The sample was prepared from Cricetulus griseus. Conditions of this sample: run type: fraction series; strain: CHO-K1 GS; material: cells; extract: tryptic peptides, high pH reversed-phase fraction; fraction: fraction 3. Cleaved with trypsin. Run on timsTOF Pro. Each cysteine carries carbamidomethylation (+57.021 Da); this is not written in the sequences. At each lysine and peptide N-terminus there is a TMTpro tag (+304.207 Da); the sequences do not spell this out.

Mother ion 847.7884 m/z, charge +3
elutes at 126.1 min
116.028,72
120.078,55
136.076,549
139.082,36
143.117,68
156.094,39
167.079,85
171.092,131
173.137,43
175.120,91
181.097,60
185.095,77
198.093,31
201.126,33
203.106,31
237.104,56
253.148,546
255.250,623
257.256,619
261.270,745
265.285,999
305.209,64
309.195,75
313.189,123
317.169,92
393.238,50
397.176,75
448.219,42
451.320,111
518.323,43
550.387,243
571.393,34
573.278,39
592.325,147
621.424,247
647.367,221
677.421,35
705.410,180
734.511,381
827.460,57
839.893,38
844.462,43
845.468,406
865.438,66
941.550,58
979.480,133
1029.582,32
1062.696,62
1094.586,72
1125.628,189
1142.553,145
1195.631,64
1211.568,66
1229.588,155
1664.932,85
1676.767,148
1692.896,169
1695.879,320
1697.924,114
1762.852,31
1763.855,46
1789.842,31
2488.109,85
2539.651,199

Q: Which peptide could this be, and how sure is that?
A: GTEICNYSYSNTILAVK (confident, 99%)

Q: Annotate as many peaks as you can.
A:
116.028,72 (none)
120.078,55 (none)
136.076,549 (immonium Y)
139.082,36 (none)
143.117,68 (none)
156.094,39 (none)
167.079,85 (none)
171.092,131 (none)
173.137,43 (none)
175.120,91 (none)
181.097,60 (none)
185.095,77 (none)
198.093,31 (none)
201.126,33 (none)
203.106,31 (none)
237.104,56 (none)
253.148,546 (none)
255.250,623 (none)
257.256,619 (none)
261.270,745 (none)
265.285,999 (none)
305.209,64 (none)
309.195,75 (none)
313.189,123 (none)
317.169,92 (none)
393.238,50 (none)
397.176,75 (none)
448.219,42 (none)
451.320,111 (y1)
518.323,43 (none)
550.387,243 (y2)
571.393,34 (none)
573.278,39 (none)
592.325,147 (b3)
621.424,247 (y3)
647.367,221 (none)
677.421,35 (none)
705.410,180 (b4)
734.511,381 (y4)
827.460,57 (none)
839.893,38 (none)
844.462,43 (none)
845.468,406 (none)
865.438,66 (b5)
941.550,58 (none)
979.480,133 (b6)
1029.582,32 (none)
1062.696,62 (y7)
1094.586,72 (none)
1125.628,189 (none)
1142.553,145 (b7)
1195.631,64 (none)
1211.568,66 (b8-H2O)
1229.588,155 (b8)
1664.932,85 (none)
1676.767,148 (b12-H2O)
1692.896,169 (none)
1695.879,320 (none)
1697.924,114 (none)
1762.852,31 (none)
1763.855,46 (none)
1789.842,31 (b13-H2O)
2488.109,85 (none)
2539.651,199 (none)

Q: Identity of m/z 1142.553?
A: The identity of the m/z 1142.553 peak is b7: the first 7 residues (GTEICNY), charge 1+.

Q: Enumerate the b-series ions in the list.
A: b3, b4, b5, b6, b7 and b8.

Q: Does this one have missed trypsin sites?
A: No, none.

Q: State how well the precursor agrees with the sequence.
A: The calculated m/z equals 847.7887; accordingly, the error equals -0.3 ppm.